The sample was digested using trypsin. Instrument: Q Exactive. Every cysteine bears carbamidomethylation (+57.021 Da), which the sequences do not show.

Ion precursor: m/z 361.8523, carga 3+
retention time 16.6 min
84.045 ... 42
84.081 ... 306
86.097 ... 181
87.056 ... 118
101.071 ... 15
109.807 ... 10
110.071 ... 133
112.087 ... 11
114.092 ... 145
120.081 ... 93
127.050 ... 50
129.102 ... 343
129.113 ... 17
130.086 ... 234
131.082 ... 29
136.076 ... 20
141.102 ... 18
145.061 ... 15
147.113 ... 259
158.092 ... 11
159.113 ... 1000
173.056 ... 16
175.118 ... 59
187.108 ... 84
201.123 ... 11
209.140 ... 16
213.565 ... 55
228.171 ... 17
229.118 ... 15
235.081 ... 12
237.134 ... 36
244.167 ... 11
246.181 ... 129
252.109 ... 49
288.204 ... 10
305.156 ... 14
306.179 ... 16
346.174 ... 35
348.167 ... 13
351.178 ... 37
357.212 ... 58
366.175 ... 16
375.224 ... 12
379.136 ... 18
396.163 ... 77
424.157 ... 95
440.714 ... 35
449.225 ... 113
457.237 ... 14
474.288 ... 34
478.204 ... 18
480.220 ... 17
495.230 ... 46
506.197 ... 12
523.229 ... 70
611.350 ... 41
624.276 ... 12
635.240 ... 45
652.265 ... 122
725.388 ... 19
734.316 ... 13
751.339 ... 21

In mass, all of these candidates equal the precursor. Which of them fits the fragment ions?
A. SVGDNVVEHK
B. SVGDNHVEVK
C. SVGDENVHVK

Option: B; peptide: SVGDNHVEVK. Matched b and y ions: 6 for A, 9 for B and 5 for C.

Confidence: secure, 99%
Fragment matches:
84.045 → imm E-H2O
84.081 → imm K-NH3
87.056 → imm N
110.071 → imm H
129.102 → y(1)-H2O
130.086 → y(1)-NH3
145.061 → internal GD-CO
147.113 → y(1)
159.113 → a(2)
173.056 → internal GD
187.108 → b(2)
201.123 → internal VE-CO
209.140 → internal HV-CO
228.171 → y(2)-H2O
229.118 → internal VE
237.134 → internal HV
246.181 → y(2)
252.109 → internal NH
306.179 → y(5) 2+
348.167 → internal HVE-H2O
351.178 → internal NHV
357.212 → y(3)-H2O
366.175 → internal HVE
375.224 → y(3)
424.157 → internal GDNH
440.714 → y(8)-NH3 2+
449.225 → y(8) 2+
474.288 → y(4)
480.220 → internal NHVE
611.350 → y(5)
725.388 → y(6)